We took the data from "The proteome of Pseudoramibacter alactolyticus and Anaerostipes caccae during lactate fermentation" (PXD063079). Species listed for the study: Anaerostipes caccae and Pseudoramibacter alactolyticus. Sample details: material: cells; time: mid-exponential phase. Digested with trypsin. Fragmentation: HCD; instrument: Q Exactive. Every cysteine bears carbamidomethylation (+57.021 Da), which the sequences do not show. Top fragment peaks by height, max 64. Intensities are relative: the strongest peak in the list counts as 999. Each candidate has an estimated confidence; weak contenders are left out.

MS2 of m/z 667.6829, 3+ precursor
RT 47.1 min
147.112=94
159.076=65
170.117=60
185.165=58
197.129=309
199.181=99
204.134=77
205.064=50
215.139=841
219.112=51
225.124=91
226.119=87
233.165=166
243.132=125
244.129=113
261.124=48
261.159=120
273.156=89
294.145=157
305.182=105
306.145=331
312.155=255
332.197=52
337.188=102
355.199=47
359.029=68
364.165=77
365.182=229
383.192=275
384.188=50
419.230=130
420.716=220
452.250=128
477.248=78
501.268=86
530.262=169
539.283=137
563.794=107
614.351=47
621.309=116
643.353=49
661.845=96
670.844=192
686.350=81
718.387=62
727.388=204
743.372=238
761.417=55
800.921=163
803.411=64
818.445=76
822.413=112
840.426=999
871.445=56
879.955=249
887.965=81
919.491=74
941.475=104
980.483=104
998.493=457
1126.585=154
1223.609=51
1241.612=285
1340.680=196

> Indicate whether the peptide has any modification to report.
Negative.

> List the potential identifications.
EISAFIVDKGTPGFSFGTK (prob. 0.99)

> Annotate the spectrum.
m/z 147.11: y1
m/z 159.08: internal-SA
m/z 215.14: a2
m/z 219.11: internal-AF
m/z 225.12: b2-H2O
m/z 233.17: internal-FI-CO
m/z 243.13: b2
m/z 244.13: internal-DK
m/z 261.16: internal-FI
m/z 305.18: y3
m/z 306.15: internal-SAF
m/z 312.16: b3-H2O
m/z 332.20: internal-AFI
m/z 383.19: b4-H2O
m/z 419.23: internal-ISAF
m/z 420.72: y8++
m/z 452.25: y4
m/z 530.26: b5-H2O
m/z 539.28: y5
m/z 563.79: y11++
m/z 621.31: y12++
m/z 661.85: y13-H2O++
m/z 670.84: y13++
m/z 686.35: y6
m/z 718.39: y14-H2O++
m/z 727.39: y14++
m/z 743.37: y7
m/z 800.92: y15++
m/z 822.41: y8-H2O
m/z 840.43: y8
m/z 871.45: y17-NH3++
m/z 879.96: y17++
m/z 941.48: y9
m/z 980.48: y10-H2O
m/z 998.49: y10
m/z 1126.59: y11
m/z 1223.61: y12-H2O
m/z 1241.61: y12
m/z 1340.68: y13

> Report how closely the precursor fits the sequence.
m/z (calc) = 667.6824; error = +0.7 ppm.

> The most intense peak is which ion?
For m/z 840.426, the assignment is y8: the last 8 residues (PGFSFGTK), charge 1+.

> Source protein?
Acyl-CoA dehydrogenase, C-terminal domain protein (ANACAC_00253, B0M9N1, Anaerostipes caccae), residues 184 to 202.